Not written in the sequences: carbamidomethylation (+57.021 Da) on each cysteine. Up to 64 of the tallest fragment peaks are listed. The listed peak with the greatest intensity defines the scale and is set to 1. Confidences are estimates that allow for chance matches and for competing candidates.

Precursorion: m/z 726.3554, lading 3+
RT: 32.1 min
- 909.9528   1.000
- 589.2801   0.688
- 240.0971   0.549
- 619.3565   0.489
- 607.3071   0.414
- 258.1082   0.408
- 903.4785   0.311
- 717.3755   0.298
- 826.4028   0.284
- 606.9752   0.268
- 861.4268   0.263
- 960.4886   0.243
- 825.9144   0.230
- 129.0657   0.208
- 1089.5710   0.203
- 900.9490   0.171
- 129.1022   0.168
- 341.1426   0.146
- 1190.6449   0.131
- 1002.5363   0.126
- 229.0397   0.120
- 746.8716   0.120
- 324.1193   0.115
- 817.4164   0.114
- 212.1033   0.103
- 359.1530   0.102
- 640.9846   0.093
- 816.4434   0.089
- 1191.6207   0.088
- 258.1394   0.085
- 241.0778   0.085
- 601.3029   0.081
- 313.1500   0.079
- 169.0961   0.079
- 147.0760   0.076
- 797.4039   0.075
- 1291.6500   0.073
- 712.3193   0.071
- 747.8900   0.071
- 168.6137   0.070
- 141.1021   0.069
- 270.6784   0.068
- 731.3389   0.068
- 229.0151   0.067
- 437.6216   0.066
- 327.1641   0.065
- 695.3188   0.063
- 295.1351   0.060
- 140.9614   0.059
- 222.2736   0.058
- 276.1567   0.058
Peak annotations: y2 +EK = 276.1567, y5 +PSE = 589.2801, y6 +K = 717.3755, y7 +V = 816.4434, y8 +S = 903.4785, y9 +V = 1002.5363, y10 +S = 1089.5710, y11 +T = 1190.6449, y12 +T = 1291.6500, y14++ +SN = 746.8716, y15++ +T = 797.4039, y16++ +G = 825.9144, y17++ +A = 861.4268, y18++ +P = 909.9528, y18+++ = 606.9752, y19++ +T = 960.4886, b2 +EQ = 258.1082, b3 +T = 359.1530, y1-H2O = 129.1022, y18-H2O++ = 900.9490, b2-H2O = 240.0971, b2-NH3 = 241.0778, b3-H2O = 341.1426, AG internal = 129.0657, PA-CO internal = 141.1021, PA internal = 169.0961, QTP internal = 327.1641, y18+++ iso1 = 607.3071
Call: EQTPAGTSNTTSVSVKPSEEK [0.99]
Chemical formula: C89H149N25O38 | Calculated mass: 2176.0495 Da | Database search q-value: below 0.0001 | Organism: Homo sapiens | Precursor neutral mass: 2176.044 Da | Order not shown by the fragments: E1-Q2, S8-N9, P17-E19, E20-K21

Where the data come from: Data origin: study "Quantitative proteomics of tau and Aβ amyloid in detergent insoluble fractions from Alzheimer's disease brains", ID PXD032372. The sample comes from Homo sapiens. Recorded for this sample: material: frontal cortex; clinical group: Alzheimer's disease. Peptides were produced with trypsin as the protease. Instrument used: Orbitrap Eclipse. Fragmentation used: HCD.